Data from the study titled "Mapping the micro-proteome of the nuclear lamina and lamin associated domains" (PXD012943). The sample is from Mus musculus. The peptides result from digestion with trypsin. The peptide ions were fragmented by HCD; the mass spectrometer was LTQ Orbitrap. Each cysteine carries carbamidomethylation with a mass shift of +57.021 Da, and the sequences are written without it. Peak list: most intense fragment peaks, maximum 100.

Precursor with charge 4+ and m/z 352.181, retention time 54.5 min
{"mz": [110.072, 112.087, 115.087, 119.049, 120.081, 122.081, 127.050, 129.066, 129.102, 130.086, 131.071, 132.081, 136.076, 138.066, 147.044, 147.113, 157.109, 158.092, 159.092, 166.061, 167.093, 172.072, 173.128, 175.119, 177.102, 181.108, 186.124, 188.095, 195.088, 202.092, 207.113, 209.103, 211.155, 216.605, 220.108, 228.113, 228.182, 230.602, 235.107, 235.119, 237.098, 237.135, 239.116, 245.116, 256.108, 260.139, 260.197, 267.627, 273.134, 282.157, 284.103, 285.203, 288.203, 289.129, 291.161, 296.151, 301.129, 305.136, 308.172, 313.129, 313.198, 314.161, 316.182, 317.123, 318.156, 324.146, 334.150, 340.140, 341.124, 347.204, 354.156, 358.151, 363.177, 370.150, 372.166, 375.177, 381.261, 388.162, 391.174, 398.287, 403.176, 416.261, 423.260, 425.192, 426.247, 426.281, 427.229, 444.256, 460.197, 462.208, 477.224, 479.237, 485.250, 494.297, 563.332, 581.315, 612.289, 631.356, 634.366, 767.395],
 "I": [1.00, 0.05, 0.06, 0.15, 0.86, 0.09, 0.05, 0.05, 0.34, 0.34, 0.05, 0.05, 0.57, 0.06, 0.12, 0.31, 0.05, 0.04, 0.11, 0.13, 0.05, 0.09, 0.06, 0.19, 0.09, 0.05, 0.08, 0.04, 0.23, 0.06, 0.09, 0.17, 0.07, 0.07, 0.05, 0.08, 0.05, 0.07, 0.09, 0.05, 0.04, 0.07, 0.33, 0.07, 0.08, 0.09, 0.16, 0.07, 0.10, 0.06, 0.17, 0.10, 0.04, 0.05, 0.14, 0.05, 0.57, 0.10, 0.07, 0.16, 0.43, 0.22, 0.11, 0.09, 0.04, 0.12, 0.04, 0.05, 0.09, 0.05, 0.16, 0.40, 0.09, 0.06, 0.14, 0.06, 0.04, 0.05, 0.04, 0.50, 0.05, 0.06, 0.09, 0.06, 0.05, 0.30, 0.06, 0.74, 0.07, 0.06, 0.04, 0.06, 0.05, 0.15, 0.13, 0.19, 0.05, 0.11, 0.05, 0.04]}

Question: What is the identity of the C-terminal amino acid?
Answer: Lysine (K)

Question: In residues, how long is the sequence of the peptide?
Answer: The peptide is 12 residues long.

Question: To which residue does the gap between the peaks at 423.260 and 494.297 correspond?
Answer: Difference 71.037, in line with alanine (A) (residue mass 71.037).

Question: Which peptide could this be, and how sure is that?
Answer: YHGFGNVHAYLK, probability 99%

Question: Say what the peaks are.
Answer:
ion	m/z
immonium H	110.072
immonium F	120.081
y1-H2O+	129.102
y1-NH3+	130.086
immonium Y	136.076
y1+	147.113
y2+	260.197
a2+	273.134
y7+++	282.157
b2+	301.129
int VHA	308.172
y5++	316.182
b3-H2O+	340.140
b3+	358.151
int HAY	372.166
y3+	423.260
int HAYL	485.250
y4+	494.297
y5+	631.356

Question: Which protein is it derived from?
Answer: Cell division cycle-associated protein 7 (Cdca7, Q9D0M2), residues 361 to 372.

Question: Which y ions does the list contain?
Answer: y1, y2, y3, y4, y5 and y7.

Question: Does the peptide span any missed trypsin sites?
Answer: No site was missed.

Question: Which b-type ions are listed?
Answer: b2 and b3.